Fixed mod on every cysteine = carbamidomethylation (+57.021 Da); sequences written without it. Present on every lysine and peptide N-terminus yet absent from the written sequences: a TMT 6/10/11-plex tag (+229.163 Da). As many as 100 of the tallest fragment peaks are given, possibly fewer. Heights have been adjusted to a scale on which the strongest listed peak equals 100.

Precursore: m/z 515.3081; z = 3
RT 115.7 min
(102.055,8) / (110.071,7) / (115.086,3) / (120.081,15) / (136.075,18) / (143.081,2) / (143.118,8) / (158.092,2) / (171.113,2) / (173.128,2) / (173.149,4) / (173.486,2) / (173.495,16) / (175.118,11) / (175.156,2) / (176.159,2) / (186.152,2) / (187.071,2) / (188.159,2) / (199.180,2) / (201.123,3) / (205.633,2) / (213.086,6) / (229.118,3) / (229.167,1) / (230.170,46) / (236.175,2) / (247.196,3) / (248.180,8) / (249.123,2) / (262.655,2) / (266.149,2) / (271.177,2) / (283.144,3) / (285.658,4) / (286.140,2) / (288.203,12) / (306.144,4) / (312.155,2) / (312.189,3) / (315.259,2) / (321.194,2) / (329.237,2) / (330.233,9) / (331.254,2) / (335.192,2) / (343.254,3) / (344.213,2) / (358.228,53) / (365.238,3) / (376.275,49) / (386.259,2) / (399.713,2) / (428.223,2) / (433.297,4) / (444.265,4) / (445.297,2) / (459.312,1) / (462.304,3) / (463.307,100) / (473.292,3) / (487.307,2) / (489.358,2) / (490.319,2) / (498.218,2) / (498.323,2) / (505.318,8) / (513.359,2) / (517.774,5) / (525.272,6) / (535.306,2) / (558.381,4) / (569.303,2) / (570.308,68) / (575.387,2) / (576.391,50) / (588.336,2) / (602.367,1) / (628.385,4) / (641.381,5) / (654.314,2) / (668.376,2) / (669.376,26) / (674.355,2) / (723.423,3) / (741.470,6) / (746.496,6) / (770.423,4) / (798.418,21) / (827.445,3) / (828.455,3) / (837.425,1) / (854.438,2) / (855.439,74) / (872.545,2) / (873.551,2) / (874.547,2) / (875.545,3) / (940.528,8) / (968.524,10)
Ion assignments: 376.275 (y1 +K) | 463.307 (y2 +S) | 576.391 (y3 +L) | 746.496 (y5 +GI) | 875.545 (y6 +E) | 358.228 (b1 +Q) | 570.308 (b3 +PD) | 669.376 (b4 +V) | 798.418 (b5 +E) | 855.439 (b6 +G) | 968.524 (b7 +I) | 445.297 (y2-H2O) | 558.381 (y3-H2O) | 365.238 (y5-NH3²⁺) | 837.425 (b6-H2O) | 330.233 (a1) | 641.381 (a4) | 770.423 (a5) | 827.445 (a6) | 940.528 (a7) | 143.118 (int. GI-CO) | 171.113 (int. GI) | 173.128 (int. LS-CO) | 187.071 (int. EG) | 201.123 (int. LS) | 213.086 (int. PD) | 229.118 (int. VE) | 286.140 (int. VEG) | 312.155 (int. PDV) | 498.218 (int. PDVEG) | 102.055 (Imm-E) | 230.170 (whole tag) | 828.455 (a6 M+1)
Peptide: QPDVEGILSK (99%)
Bonds covered: 8 of 9 | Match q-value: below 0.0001 | Order not fixed by the main ion series: P2-D3

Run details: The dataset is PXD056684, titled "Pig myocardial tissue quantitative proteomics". Material from Sus scrofa domesticus was analysed. Digest: trypsin. Instrument and fragmentation method: Orbitrap Fusion, HCD.